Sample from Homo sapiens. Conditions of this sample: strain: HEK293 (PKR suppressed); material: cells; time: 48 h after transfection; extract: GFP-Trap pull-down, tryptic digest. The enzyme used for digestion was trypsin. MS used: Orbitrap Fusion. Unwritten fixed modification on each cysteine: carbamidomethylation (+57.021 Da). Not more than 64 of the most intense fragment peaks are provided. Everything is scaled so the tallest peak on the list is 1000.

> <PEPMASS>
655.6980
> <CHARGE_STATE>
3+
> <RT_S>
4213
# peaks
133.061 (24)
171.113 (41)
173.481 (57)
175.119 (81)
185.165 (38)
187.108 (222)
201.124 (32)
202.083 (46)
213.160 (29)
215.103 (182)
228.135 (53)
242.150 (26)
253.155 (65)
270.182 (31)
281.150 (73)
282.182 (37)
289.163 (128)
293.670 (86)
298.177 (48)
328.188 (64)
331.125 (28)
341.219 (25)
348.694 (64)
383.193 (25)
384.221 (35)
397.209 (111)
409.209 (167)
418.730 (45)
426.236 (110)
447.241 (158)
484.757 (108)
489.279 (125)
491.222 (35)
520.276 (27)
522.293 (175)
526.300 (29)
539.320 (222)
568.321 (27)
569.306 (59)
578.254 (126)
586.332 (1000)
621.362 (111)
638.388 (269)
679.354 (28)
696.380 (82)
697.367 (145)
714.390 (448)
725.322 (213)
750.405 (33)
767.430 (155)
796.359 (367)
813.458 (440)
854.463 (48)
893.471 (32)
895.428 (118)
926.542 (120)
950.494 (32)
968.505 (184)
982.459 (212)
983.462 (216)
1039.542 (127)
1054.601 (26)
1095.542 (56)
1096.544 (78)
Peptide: SNRVVRTLQNTPSLHSR
Confidence in the match: very likely, 90%
Next best: none
Mods: none
Monoisotopic mass: 1964.0664 Da
Explained intensity: 16%
Backbone bonds with an ion: 6 of 16
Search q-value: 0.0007
From protein: Peroxisomal membrane protein PEX16 (PEX16, Q9Y5Y5)
Neutral mass: 1964.072 Da
Order not fixed by the main ion series: S1-N2, R3-T7, N10-T11, P12-S16
Interpreted peaks: 175.119 (y1), 202.083 (b2), 348.694 (y6(2+)), 447.241 (y8-18(2+)), 520.276 (y9(2+)), 679.354 (y6-17), 696.380 (y6), 813.458 (b7), 893.471 (y8-18), 926.542 (b8), 1039.542 (y9), 1054.601 (b9)